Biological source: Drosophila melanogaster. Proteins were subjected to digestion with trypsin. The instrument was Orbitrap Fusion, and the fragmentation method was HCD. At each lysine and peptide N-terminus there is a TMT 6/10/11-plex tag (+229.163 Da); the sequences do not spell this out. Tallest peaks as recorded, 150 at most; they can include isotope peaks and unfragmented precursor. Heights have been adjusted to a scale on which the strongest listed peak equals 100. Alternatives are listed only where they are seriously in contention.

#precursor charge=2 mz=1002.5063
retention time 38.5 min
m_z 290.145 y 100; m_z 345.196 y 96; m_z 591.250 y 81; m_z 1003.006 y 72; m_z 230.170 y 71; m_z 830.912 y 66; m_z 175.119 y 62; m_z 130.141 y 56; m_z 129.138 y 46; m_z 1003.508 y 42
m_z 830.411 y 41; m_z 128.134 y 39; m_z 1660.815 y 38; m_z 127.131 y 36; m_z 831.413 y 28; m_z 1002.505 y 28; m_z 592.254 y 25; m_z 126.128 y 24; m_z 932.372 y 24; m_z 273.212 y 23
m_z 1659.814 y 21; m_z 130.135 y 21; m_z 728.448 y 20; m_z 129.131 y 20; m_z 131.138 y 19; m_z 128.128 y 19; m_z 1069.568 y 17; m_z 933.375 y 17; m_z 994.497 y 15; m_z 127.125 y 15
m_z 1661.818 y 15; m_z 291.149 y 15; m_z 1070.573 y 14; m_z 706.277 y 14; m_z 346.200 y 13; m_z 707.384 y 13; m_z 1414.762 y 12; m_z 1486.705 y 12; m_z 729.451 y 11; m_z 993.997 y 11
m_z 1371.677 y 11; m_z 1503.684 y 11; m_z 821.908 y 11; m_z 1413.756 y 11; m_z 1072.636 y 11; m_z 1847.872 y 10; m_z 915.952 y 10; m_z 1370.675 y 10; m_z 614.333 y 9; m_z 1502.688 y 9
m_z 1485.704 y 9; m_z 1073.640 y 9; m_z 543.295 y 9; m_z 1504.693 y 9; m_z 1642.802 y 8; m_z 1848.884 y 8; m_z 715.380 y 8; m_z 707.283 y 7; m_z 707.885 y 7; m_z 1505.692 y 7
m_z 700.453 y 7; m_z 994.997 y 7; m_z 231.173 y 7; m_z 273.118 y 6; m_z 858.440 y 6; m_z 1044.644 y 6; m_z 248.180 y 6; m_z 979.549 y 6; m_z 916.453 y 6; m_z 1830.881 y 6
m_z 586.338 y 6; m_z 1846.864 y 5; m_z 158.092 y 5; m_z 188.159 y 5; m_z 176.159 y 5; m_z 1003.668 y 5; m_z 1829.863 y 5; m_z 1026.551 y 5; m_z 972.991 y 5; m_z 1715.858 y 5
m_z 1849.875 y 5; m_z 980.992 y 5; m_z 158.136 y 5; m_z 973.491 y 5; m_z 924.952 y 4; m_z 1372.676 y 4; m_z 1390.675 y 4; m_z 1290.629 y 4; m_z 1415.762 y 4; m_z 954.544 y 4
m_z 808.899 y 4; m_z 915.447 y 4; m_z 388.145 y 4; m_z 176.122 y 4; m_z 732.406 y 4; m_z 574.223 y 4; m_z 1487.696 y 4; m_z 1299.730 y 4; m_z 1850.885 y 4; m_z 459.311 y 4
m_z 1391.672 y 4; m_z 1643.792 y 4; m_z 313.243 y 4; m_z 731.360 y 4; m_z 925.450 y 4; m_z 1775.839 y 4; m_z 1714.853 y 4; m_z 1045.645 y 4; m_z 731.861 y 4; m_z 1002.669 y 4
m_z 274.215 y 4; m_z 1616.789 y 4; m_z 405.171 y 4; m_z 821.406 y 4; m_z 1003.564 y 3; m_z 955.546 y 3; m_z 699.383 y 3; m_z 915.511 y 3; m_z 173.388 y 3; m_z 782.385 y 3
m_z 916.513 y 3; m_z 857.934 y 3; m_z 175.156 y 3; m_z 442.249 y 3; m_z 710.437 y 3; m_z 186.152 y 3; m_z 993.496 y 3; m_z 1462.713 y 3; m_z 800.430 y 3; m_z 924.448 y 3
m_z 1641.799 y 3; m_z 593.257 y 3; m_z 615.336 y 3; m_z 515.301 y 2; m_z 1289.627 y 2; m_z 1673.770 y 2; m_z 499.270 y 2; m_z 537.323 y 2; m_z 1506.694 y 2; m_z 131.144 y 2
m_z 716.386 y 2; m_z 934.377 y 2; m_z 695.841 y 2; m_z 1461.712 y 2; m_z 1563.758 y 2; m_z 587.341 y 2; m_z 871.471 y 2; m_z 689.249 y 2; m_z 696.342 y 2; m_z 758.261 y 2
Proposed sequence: DPTATKPEDWDDR (near certain)
Mods: only the fixed ones | Formula: C81[13C]8H136N20[15N]2O30 | Precursor error: -1.1 ppm | Share of listed intensity explained: 73% | Backbone bonds with an ion: 11 of 12 | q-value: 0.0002 | Protein: Calreticulin (Calr, P29413) | Protein positions: 210-222 | Species: Drosophila melanogaster | Measured neutral mass: 2002.998 Da | Order taken from the database: P7-E8
Peak labels: y1 at 175.119, y2 at 290.145, y3 at 405.171, y4 at 591.250, y5 at 706.277, y7 at 932.372, y8 at 1289.627, y9 at 1390.675, y9 2+ at 695.841, y10 at 1461.712, y10 2+ at 731.360, y12 at 1659.814, y12 2+ at 830.411, b1 at 345.196, b2 at 442.249, b3 at 543.295, b4 at 614.333, b5 at 715.380, b6 at 1072.636, b9 at 1413.756, b9 2+ at 707.384, b11 at 1714.853, b11 2+ at 857.934, b12 2+ at 915.447, y1-NH3 at 158.092, y2-NH3 at 273.118, y3-NH3 at 388.145, y4-NH3 at 574.223, y5-NH3 at 689.249, y12-H2O at 1641.799, y12-H2O 2+ at 821.406, a3 at 515.301, a4 at 586.338, a6 at 1044.644, parent-H2O 2+ at 993.496, parent-NH3 2+ at 993.997, parent 2+ at 1002.505, int(TK) at 459.311, int(KPED) at 699.383, int(PTATK) at 728.448, int(PEDWDD) at 758.261, cleaved tag at 230.170, reporter ion at 126.128, reporter ion at 127.125, reporter ion at 127.131, reporter ion at 128.128, reporter ion at 128.134, reporter ion at 129.131, reporter ion at 129.138, reporter ion at 130.135, reporter ion at 130.141, reporter ion at 131.138, reporter ion at 131.144, y1 13C at 176.122, cleaved tag 13C at 231.173, y2 13C at 291.149, b1 13C at 346.200, a4 13C at 587.341, y4 13C at 592.254, y4 13C2 at 593.257, b4 13C at 615.336, y9 2+ 13C at 696.342, y5 13C at 707.283, b9 2+ 13C at 707.885, b5 13C at 716.386, int(PTATK) 13C at 729.451, y10 2+ 13C at 731.861, y12 2+ 13C at 830.912, y12 2+ 13C2 at 831.413, b11 2+ 13C at 858.440, y7 13C at 933.375, y7 13C2 at 934.377, parent-NH3 2+ 13C at 994.497, parent-NH3 2+ 13C2 at 994.997, a6 13C at 1045.645, b6 13C at 1073.640, y9 13C at 1391.672, b9 13C at 1414.762, b9 13C2 at 1415.762, y10 13C at 1462.713, y12 13C at 1660.815, y12 13C2 at 1661.818, b11 13C at 1715.858